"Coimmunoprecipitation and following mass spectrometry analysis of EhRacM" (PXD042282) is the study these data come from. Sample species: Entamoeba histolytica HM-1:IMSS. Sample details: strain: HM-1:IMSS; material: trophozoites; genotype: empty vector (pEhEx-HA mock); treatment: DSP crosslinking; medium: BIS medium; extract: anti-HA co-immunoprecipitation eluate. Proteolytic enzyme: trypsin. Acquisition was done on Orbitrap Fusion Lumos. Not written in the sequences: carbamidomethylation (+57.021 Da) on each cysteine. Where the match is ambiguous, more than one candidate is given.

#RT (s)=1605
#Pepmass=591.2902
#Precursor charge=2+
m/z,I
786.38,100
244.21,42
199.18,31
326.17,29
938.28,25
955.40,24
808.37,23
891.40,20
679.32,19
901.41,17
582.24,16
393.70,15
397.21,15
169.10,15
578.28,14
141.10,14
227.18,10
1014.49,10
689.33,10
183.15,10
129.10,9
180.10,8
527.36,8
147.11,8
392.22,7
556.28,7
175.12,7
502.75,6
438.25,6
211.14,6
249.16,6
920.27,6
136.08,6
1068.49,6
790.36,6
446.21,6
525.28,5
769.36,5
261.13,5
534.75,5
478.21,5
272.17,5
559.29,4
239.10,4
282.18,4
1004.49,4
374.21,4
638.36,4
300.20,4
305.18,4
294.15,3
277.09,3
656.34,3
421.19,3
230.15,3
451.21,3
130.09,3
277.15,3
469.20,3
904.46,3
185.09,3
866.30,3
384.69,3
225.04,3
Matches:
1. ILM[Oxidation]ETGESGTK	confident, 99%
PTMs: oxidation on M3; Theoretical neutral mass: 1180.5646 Da; Error: +1.1 ppm; Source protein: non-specific serine/threonine protein kinase (EHI_151950, C4LSN4); Measured neutral mass: 1180.566 Da; Residues the ladder does not order: G9-T10
Fragment annotation: 147.11: y1; 305.18: y3; 392.22: y4; 261.13: y5 2+; 578.28: y6; 679.32: y7; 808.37: y8; 955.40: y9; 478.21: y9 2+; 1068.49: y10; 534.75: y10 2+; 227.18: b2; 374.21: b3; 790.36: b7; 129.10: y1-H2O; 130.09: y1-NH3; 230.15: y2-H2O; 891.40: y9-CH4SO; 446.21: y9-CH4SO 2+; 469.20: y9-H2O 2+; 1004.49: y10-CH4SO; 502.75: y10-CH4SO 2+; 199.18: a2; 559.29: parent-CH4SO 2+
Further peaks fit a co-eluting peptide: APLDPGTNNQR (2+, m/z 591.80): 169.10: b2; 175.12: y1; 282.18: b3; 397.21: b4; 689.33: y6; 786.38: y7; 901.41: y8